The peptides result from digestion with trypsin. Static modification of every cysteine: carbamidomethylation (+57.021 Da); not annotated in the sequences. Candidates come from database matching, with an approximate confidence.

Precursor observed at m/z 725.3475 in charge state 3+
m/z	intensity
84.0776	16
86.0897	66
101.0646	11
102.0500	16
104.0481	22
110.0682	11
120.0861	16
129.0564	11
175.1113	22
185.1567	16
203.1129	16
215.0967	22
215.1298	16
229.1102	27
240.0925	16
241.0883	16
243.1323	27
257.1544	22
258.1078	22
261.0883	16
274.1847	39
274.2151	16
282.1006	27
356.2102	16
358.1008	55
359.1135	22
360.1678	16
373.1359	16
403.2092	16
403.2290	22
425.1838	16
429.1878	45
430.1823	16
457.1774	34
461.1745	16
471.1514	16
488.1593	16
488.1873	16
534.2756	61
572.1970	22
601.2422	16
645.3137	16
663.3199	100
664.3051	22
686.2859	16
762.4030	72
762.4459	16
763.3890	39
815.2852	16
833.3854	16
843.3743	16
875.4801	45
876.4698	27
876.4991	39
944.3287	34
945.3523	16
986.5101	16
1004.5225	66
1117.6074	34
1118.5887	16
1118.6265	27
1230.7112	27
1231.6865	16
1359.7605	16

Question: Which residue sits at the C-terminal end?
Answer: R, arginine.

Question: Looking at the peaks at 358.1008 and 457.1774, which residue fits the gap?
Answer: Observed 99.0766, residue mass 99.0684, matched to valine (V).

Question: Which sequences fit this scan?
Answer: [-17.0265]-QDMVDDQELLELVEMEVR [very high]

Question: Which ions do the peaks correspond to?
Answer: 274.1847 -> y2, 403.2290 -> y3, 534.2756 -> y4, 663.3199 -> y5, 875.4801 -> y7, 1004.5225 -> y8, 1117.6074 -> y9, 358.1008 -> b3, 457.1774 -> b4, 572.1970 -> b5, 815.2852 -> b7, 944.3287 -> b8, 645.3137 -> y5-H2O, 986.5101 -> y8-H2O, 373.1359 -> internal DQE, 461.1745 -> internal DMVD, 488.1593 -> internal DDQE

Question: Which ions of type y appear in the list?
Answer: y2, y3, y4, y5, y7, y8 and y9.

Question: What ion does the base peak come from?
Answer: m/z: 663.3199 | Ion: y5 | Description: the last 5 residues (EMEVR), charge 1+